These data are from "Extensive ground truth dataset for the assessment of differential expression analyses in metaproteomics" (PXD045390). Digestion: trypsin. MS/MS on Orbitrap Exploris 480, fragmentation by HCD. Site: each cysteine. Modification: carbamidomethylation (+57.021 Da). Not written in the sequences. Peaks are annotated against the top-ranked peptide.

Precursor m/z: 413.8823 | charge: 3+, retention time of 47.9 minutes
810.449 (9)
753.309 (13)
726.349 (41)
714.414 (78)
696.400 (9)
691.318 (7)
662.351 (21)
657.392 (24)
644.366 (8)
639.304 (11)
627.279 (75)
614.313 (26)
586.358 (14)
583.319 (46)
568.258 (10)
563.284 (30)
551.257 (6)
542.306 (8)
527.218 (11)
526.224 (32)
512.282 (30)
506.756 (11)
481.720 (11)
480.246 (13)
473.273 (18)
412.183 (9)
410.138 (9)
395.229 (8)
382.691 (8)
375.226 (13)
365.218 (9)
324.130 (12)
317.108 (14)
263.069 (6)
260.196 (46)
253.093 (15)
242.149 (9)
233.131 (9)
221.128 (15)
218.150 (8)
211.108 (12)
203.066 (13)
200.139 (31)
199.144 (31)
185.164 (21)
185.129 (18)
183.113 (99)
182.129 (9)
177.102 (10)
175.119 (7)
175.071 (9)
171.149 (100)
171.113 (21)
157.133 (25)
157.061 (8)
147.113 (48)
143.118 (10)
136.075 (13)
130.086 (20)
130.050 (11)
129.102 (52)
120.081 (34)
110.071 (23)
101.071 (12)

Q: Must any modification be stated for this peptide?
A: No.

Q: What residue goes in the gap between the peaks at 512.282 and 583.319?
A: The gap equals 71.037 and corresponds to alanine (A), which has a residue mass of 71.037.

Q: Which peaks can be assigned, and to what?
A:
- y(1), 147.113
- y(2), 260.196
- y(3), 375.226
- y(4), 512.282
- y(5), 583.319
- y(6), 696.400
- y(7), 810.449
- y(9) 2+, 506.756
- y(1)-H2O, 129.102
- y(1)-NH3, 130.086
- b(2)-NH3, 211.108
- b(4)-H2O, 412.183
- b(5)-H2O, 526.224
- b(6)-H2O, 639.304
- b(9)-H2O 2+, 481.720
- a(1), 101.071
- a(2), 200.139
- SDN internal, 317.108
- AHD internal, 324.130
- Imm-H, 110.071

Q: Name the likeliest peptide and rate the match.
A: QVSDNIAHDLK
Confidence: near certain, 99%
Probably co-isolated: VVM[Oxidation]DFAK (2+), giving b(2) 199.144, y(2) 218.150, y(3) 365.218, y(4) 480.246, y(5) 627.279, y(6) 726.349